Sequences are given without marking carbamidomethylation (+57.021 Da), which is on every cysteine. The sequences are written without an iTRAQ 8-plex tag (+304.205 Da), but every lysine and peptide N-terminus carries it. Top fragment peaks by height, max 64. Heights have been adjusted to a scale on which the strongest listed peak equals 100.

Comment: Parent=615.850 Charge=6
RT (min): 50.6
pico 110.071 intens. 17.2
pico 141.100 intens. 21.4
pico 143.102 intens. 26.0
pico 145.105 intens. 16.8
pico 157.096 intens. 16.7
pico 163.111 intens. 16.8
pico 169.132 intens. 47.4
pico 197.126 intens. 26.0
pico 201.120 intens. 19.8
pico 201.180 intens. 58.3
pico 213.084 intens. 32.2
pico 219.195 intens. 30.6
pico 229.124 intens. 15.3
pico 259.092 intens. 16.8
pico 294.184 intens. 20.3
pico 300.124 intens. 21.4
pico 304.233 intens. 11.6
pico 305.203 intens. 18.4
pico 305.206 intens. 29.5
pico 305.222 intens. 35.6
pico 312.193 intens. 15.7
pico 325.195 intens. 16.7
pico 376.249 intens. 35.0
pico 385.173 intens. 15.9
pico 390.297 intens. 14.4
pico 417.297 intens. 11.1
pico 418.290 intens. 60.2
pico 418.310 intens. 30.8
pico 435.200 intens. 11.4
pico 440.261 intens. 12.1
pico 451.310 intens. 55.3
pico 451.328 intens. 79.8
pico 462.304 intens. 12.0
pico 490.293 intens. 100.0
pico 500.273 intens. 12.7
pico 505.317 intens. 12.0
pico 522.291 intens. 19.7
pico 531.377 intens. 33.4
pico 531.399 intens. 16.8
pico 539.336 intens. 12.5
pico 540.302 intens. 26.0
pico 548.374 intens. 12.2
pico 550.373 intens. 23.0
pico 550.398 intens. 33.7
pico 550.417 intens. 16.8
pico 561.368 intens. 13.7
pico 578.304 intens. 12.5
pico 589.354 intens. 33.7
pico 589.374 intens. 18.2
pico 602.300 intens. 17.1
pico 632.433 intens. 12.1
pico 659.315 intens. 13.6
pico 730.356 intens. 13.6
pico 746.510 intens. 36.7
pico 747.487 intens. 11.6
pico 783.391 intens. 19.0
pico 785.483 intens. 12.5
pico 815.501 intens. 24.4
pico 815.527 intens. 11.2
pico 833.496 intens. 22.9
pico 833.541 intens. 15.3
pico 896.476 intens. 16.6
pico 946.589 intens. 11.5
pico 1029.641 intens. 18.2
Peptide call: ILTGGSIVDSEGNFVQPTIVEISPDAPVVK, fairly high, 90%
Calculated monoisotopic mass: 3689.0389 Da
Bonds covered: 8 of 29
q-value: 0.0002
Order not fixed by the main ion series: G4-S6, V8-S23, P24-A26, P27-V29
Fragment annotation: 451.310 = y1+ | 746.510 = y4+ | 1029.641 = y7+ | 418.290 = b1+ | 531.377 = b2+ | 632.433 = b3+ | 833.496 = b6+ | 946.589 = b7+ | 815.501 = b6-H2O+ | 390.297 = a1+

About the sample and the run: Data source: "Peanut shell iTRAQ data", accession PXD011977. Origin (species): Arachis hypogaea. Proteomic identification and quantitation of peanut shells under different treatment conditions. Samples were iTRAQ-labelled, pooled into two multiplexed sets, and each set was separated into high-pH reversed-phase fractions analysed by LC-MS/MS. Sample conditions: run type: fraction series; material: shell; extract: high-pH reversed-phase peptide fraction; itraq channels: mixed treatment conditions. Digestion: trypsin. Mass spectrometer used: TripleTOF 5600.